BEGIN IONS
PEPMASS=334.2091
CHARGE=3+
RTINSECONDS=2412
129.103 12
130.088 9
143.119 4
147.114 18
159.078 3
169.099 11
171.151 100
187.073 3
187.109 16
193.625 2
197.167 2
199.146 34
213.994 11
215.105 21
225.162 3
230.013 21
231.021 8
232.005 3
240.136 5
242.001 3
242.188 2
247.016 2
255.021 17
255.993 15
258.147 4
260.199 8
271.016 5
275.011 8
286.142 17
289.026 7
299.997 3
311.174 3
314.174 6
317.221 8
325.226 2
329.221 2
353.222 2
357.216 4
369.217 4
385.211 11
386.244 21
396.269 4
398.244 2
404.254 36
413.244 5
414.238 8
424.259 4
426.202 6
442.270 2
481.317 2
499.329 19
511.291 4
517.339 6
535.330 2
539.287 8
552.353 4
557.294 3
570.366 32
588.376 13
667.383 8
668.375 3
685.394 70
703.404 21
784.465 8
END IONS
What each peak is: 147.114: y1, 260.199: y2, 317.221: y3, 404.254: y4, 517.339: y5, 588.376: y6, 703.404: y7, 199.146: b2, 413.244: b4, 129.103: y1-H2O, 130.088: y1-NH3, 242.188: y2-H2O, 386.244: y4-H2O, 193.625: y4-H2O++, 499.329: y5-H2O, 570.366: y6-H2O, 685.394: y7-H2O, 784.465: y8-H2O, 442.270: y9-H2O++, 171.151: a2, 159.078: int(DA-CO), 187.073: int(DA), 187.109: int(VD-CO), 215.105: int(VD), 240.136: int(LSG-H2O), 258.147: int(LSG), 286.142: int(VDA), 314.174: int(VVD), 385.211: int(VVDA)
Match: VVVDALSGLK (confidence 99%)
PTMs: none
Share of listed intensity explained: 72%
Protein match: Creatine kinase U-type, mitochondrial (CKMT1A, P12532)
Organism: Homo sapiens
Observed mass: 999.605 Da
Residues whose order the peaks leave open: none

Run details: The origin of the sample is Homo sapiens. For digestion, trypsin was used. Note that fragmentation was by HCD.